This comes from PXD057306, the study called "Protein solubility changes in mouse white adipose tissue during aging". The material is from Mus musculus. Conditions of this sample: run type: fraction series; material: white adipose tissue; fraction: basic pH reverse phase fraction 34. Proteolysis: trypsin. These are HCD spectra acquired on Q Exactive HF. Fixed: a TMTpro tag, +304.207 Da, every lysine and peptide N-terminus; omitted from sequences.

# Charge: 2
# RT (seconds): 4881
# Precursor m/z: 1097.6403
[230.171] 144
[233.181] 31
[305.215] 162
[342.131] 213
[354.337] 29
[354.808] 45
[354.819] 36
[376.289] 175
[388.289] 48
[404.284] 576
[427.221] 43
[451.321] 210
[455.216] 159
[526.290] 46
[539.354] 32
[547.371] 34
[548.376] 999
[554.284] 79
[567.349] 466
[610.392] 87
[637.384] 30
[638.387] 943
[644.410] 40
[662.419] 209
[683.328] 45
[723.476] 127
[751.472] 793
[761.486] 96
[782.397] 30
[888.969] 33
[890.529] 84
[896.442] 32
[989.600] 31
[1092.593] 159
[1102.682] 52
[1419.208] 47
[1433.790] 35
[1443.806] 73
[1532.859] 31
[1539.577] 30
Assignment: VYALPEDLVEVNPK, 99%
Calculated monoisotopic mass: 2193.2542 Da
Mass error: +5.4 ppm
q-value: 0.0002
Protein match: Plastin-2 (Lcp1, Q61233)
Organism: Mus musculus
Observed mass: 2193.266 Da
Residues whose order the peaks leave open: P5-D7
Peak annotations: 548.376 -> y2, 638.387 -> b3, 751.472 -> b4, 404.284 -> b1, 567.349 -> b2, 342.131 -> internal PED, 451.321 -> y1, 662.419 -> y3, 376.289 -> a1, 305.215 -> cleaved tag, 1092.593 -> b7, 455.216 -> internal LPED, 723.476 -> a4, 761.486 -> y4, 610.392 -> a3, 890.529 -> y5, 554.284 -> internal PEDLV, 1443.806 -> y10, 1102.682 -> y7, 683.328 -> internal PEDLVE, 644.410 -> y3-H2O, 1433.790 -> b10, 539.354 -> a2, 1532.859 -> b11, 989.600 -> y6